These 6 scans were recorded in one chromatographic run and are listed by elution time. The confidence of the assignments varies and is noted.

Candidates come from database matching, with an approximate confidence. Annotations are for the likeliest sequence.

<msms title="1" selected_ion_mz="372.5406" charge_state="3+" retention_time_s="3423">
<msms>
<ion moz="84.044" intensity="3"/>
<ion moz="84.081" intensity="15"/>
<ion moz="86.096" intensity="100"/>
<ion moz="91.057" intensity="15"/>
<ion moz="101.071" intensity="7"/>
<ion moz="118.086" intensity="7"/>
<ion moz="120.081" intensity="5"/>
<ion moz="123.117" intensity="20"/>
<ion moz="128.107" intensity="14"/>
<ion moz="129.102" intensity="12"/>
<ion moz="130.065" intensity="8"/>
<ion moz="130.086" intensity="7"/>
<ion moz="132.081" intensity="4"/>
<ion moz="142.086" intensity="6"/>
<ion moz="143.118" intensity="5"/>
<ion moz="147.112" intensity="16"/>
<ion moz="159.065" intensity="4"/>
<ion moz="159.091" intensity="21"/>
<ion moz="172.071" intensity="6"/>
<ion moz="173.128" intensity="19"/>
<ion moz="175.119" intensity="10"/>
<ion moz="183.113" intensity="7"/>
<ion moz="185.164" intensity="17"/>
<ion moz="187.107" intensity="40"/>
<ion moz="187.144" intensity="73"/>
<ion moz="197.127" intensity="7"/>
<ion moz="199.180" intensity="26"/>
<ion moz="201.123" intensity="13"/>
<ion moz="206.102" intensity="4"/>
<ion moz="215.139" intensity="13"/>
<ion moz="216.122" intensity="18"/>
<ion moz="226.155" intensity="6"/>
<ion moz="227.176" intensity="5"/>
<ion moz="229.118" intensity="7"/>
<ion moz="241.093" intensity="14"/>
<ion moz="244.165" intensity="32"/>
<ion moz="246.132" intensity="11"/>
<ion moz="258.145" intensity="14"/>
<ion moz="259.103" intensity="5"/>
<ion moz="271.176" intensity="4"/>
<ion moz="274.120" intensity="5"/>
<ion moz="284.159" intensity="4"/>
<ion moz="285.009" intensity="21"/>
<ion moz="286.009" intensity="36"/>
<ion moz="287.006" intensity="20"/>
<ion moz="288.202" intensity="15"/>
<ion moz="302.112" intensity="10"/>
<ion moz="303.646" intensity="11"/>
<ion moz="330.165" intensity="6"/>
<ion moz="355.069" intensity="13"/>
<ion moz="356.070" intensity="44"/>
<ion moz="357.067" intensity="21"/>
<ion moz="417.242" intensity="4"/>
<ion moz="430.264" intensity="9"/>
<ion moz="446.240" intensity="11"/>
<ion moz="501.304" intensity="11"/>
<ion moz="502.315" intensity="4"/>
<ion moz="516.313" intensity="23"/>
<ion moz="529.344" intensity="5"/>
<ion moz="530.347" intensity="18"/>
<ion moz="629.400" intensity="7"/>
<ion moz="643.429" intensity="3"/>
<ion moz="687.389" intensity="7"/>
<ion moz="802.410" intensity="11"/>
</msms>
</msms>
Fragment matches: {"y1+": 147.112, "y2+": 244.165, "y3+": 430.264, "y4+": 501.304, "y5+": 687.389, "y6+": 802.410, "b2+": 201.123, "y1-H2O+": 129.102, "y1-NH3+": 130.086, "y2-H2O+": 226.155, "b2-H2O+": 183.113, "a2+": 173.128, "int. TLD": 330.165, "imm K-NH3": 84.081, "imm L/I": 86.096, "imm W": 159.091}
Call: VTLDWAK(cm)PK 0.75

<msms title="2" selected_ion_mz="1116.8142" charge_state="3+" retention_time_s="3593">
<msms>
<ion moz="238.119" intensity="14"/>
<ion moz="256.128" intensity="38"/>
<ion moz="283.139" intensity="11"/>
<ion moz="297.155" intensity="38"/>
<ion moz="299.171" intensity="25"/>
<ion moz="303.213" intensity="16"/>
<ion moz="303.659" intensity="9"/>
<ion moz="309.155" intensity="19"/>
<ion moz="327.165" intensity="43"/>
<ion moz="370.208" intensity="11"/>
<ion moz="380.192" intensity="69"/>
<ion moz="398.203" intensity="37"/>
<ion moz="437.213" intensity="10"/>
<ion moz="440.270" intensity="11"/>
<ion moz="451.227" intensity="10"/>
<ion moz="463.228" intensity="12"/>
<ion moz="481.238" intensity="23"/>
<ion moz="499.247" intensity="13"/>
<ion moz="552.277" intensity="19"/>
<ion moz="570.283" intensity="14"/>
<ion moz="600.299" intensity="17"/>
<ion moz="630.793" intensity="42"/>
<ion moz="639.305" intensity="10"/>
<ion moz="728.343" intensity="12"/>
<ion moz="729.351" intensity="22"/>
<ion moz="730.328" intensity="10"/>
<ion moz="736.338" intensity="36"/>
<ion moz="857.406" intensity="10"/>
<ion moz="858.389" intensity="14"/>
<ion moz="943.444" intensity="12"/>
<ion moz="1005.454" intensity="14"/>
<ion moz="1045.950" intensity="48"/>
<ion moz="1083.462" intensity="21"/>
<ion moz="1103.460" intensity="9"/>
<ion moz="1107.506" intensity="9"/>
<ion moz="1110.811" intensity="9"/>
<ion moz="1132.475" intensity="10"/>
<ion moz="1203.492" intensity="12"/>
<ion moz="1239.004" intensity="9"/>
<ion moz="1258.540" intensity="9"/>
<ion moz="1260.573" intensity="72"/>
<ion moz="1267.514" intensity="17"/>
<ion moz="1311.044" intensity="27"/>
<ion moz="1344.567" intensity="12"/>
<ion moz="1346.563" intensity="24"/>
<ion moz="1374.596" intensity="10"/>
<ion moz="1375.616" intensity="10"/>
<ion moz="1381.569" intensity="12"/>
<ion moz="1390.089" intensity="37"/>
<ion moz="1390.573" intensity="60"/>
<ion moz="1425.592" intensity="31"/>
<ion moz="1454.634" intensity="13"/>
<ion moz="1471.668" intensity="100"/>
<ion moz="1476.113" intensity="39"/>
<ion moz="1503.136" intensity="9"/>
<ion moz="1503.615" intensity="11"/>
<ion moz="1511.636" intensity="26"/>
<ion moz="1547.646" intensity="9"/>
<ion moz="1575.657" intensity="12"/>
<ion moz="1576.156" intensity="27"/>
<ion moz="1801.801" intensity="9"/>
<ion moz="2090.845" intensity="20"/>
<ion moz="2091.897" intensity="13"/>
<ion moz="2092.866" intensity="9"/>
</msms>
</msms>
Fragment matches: -
Call: no peptide assigned

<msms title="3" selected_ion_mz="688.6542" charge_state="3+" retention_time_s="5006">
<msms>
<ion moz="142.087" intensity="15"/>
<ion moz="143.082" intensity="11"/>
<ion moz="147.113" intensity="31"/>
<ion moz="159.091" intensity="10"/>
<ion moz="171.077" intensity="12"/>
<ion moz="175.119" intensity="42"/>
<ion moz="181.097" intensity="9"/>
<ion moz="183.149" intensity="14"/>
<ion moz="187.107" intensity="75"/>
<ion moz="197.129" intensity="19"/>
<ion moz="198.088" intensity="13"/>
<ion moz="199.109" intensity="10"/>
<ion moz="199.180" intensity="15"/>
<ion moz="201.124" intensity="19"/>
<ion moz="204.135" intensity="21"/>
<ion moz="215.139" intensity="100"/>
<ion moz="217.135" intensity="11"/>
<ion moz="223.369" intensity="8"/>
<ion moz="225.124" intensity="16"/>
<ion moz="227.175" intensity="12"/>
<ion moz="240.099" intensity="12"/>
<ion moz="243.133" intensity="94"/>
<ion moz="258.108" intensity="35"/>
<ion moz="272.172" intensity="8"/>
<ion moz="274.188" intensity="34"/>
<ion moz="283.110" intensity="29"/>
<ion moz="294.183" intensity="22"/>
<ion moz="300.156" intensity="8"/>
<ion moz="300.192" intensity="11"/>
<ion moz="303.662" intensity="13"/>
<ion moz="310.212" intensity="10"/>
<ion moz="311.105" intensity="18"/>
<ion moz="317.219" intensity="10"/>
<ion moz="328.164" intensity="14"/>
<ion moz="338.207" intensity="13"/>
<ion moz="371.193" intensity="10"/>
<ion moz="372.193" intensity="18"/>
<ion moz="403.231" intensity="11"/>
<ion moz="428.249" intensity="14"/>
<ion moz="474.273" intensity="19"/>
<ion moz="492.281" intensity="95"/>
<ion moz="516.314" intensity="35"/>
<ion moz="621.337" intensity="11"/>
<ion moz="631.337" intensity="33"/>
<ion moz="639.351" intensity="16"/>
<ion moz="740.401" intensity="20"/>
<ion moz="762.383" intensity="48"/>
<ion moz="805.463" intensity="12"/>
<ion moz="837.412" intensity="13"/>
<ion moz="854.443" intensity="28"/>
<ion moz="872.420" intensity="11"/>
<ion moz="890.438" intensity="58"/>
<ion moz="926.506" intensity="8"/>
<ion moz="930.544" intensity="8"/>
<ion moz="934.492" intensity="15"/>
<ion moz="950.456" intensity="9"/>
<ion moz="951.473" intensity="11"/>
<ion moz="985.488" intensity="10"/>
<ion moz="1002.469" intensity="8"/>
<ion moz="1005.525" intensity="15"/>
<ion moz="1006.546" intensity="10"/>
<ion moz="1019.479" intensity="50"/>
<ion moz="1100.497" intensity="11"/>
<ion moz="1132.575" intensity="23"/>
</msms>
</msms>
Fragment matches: {"y1+": 147.113, "y2+": 294.183, "y4+": 492.281, "y5+": 639.351, "y6+": 740.401, "y7+": 854.443, "y8+": 985.488, "y9+": 1100.497, "b2+": 300.192, "b3+": 428.249, "y4-H2O+": 474.273, "y5-H2O+": 621.337, "y7-NH3+": 837.412, "b2-NH3++": 142.087}
Call: LK(cm)QM(ox)FGNADMNTFPTFK 0.70

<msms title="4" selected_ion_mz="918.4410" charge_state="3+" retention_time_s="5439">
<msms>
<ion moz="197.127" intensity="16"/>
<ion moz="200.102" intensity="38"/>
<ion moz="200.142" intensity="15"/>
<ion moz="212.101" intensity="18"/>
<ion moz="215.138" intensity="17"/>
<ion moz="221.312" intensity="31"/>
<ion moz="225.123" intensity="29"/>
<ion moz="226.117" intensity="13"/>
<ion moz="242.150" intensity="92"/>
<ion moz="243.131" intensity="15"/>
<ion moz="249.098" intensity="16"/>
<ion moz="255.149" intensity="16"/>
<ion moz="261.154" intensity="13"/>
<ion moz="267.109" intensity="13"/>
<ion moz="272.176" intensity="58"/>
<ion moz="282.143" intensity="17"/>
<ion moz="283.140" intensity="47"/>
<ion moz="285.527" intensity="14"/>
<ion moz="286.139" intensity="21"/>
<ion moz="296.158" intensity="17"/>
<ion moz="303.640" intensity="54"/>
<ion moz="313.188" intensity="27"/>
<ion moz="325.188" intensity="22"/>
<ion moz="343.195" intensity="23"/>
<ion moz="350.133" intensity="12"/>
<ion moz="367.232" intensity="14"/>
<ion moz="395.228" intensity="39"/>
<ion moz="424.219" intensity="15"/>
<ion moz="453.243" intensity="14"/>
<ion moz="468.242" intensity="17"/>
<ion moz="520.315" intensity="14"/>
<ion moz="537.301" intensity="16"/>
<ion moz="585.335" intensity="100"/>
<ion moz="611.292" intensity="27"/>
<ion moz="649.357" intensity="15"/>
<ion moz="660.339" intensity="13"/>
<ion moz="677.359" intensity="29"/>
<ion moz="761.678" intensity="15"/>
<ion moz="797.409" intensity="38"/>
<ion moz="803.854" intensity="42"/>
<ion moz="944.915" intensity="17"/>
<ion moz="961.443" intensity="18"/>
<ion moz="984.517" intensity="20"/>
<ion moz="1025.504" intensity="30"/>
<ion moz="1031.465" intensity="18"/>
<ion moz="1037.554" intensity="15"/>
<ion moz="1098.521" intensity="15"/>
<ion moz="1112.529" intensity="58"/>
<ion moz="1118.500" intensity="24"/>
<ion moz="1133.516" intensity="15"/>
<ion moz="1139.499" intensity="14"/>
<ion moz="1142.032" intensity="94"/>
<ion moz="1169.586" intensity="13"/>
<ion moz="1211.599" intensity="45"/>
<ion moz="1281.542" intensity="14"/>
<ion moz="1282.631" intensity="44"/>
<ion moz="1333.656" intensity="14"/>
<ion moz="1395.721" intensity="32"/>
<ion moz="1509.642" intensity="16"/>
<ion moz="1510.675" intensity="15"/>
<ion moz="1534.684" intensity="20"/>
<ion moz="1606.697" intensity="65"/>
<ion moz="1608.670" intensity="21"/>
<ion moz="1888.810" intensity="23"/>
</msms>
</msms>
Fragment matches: -
Call: no peptide assigned

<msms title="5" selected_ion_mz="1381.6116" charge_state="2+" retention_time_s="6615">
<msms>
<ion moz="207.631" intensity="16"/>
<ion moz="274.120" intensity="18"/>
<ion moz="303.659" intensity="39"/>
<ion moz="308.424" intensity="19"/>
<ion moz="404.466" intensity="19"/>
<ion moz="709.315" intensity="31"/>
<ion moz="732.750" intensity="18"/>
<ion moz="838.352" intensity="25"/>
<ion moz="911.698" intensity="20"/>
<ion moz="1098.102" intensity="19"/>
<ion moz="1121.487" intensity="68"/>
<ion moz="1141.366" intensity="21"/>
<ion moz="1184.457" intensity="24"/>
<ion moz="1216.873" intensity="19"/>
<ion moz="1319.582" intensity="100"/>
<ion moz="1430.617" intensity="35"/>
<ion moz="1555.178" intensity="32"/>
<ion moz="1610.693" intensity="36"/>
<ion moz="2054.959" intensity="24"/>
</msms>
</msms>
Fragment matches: {"y7+": 709.315, "y8+": 838.352, "y10+": 1121.487, "y12+": 1319.582, "y14+": 1610.693, "b2+": 274.120, "y13-NH3+": 1430.617}
Call: C(cam)LEAGINFM(ox)VYQPTPWEAASDSMK as its M+1 isotope 0.50; else C(cam)LEAGIN(deam)FM(ox)VYQPTPWEAASDSMK 0.40
Either deamidation, or the instrument picked a heavier isotope.

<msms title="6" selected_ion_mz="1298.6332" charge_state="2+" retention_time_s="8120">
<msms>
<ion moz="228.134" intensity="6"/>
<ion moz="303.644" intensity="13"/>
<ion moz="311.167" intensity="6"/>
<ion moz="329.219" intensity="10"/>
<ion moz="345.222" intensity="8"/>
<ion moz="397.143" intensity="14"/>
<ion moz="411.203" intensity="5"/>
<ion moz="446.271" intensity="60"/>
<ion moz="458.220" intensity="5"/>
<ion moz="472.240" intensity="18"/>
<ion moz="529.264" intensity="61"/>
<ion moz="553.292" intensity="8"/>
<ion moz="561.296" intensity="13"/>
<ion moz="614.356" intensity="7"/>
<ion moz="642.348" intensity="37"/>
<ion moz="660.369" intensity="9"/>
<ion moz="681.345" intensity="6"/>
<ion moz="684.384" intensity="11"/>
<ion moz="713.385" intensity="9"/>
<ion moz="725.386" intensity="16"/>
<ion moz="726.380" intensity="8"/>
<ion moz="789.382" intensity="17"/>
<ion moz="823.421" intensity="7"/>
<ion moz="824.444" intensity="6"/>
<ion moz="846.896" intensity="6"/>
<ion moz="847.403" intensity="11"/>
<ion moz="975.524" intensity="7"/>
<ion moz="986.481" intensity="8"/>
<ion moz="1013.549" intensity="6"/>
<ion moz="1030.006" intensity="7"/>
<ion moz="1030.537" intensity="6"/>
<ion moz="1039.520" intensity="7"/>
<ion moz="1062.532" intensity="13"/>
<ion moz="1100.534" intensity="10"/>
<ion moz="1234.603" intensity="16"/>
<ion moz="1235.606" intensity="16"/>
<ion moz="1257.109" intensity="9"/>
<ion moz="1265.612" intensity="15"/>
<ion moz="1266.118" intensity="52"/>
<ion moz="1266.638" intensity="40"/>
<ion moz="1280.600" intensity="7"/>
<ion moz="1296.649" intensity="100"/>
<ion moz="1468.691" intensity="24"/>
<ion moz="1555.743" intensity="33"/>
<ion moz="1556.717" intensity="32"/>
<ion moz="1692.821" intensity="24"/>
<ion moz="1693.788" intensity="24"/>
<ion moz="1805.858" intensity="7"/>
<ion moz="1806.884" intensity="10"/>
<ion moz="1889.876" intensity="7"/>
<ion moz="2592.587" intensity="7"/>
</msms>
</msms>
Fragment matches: {"y3+": 345.222, "y4+": 446.271, "y5+": 561.296, "y7+": 823.421, "y8+": 986.481, "y9+": 1100.534, "y11+": 1296.649, "y13+": 1468.691, "y14+": 1555.743, "y15+": 1692.821, "y15++": 846.896, "y16+": 1805.858, "y22++": 1234.603, "b6+": 660.369, "y6-H2O+": 642.348, "b5-H2O+": 529.264, "int. PVN": 311.167, "int. HSGD": 397.143, "y15++ M+1": 847.403}
Call: KFVDGLMIHSGDPVNYYVDTAVR 0.90
Cleavages seen: 13 of 22

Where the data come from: The study's record names Caenorhabditis elegans and Homo sapiens. Protein cleavage by trypsin. Spectra from Q Exactive HF, fragmentation method HCD.